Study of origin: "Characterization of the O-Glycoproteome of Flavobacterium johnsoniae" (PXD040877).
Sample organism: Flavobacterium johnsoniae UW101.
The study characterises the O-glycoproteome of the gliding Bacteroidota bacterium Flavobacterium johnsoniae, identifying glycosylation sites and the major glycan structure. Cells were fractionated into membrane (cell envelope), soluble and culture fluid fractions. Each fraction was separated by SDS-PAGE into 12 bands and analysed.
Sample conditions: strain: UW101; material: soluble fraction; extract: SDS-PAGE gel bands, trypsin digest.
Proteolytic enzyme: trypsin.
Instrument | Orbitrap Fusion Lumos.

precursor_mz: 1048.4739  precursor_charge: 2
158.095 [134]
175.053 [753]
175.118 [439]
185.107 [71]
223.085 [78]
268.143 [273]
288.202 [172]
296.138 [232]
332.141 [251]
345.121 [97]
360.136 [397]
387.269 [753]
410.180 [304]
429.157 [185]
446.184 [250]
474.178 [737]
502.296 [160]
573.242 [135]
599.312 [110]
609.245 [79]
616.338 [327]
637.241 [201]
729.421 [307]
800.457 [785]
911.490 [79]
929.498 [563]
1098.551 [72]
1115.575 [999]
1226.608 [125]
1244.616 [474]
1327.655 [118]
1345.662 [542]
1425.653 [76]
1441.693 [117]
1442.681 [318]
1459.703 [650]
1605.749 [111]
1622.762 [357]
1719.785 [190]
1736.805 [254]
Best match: [Acetyl]-MWNYNTEWEALNDVLR (85%)
Mods: acetylation on the N-terminus | Error: -6.5 ppm | Source protein: Leucine dehydrogenase (Fjoh_2201, A5FHT8) | Species: Flavobacterium johnsoniae | Observed mass: 2094.933 Da | Stretches of unproven order: M1-W2
Identified fragments:
175.118,y1
288.202,y2
332.141,a2
360.136,b2
387.269,y3
446.184,a3
474.178,b3
502.296,y4
599.312,y5-NH3
609.245,a4
616.338,y5
637.241,b4
729.421,y6
800.457,y7
911.490,y8-H2O
929.498,y8
1098.551,y9-NH3
1115.575,y9
1226.608,y10-H2O
1244.616,y10
1327.655,y11-H2O
1345.662,y11
1441.693,y12-H2O
1442.681,y12-NH3
1459.703,y12
1605.749,y13-NH3
1622.762,y13
1719.785,y14-NH3
1736.805,y14